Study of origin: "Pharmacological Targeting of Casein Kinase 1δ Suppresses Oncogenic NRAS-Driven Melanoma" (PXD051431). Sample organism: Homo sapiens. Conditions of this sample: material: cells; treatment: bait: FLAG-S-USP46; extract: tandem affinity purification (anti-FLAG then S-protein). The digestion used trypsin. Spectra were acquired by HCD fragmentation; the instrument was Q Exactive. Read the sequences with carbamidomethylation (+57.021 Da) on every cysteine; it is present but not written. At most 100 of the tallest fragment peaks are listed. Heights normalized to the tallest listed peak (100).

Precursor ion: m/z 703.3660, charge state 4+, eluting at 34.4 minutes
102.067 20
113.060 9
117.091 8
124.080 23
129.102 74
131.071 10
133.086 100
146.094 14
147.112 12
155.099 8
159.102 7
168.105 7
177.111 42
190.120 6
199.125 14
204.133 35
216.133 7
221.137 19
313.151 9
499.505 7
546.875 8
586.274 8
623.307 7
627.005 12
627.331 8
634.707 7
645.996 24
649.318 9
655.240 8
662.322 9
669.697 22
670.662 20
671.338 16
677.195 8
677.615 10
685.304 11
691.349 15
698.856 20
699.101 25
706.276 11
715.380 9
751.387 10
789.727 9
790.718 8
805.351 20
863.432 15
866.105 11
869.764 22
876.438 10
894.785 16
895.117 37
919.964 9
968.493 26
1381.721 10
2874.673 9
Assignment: KSDLDTSKPLSEKPITHKVEEEDGK (prob. 0.99)
Modifications: none
Formula: C120H200N32O45
Theoretical neutral mass: 2809.4345 Da
Error: +0.1 ppm
Share of listed intensity explained: 48%
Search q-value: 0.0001
Protein match: Solute carrier family 12 member 2 (SLC12A2, P55011)
Protein positions: 959-983
Species: Homo sapiens
Ions assigned: 129.10: y1-H2O; 147.11: y1; 204.13: y2; 216.13: b2; 313.15: b3-H2O; 586.27: y10 2+; 646.00: y17 3+; 671.34: y24 4+; 691.35: y12 2+; 698.86: precursor-H2O 4+; 699.10: precursor-NH3 4+; 706.28: y6; 715.38: b13 2+; 751.39: y20 3+; 789.73: y21 3+; 805.35: y7; 863.43: y15 2+; 869.76: b23 3+; 894.79: y24 3+; 895.12: y24 3+ isotope; 919.96: y16 2+; 968.49: y17 2+; 1381.72: y12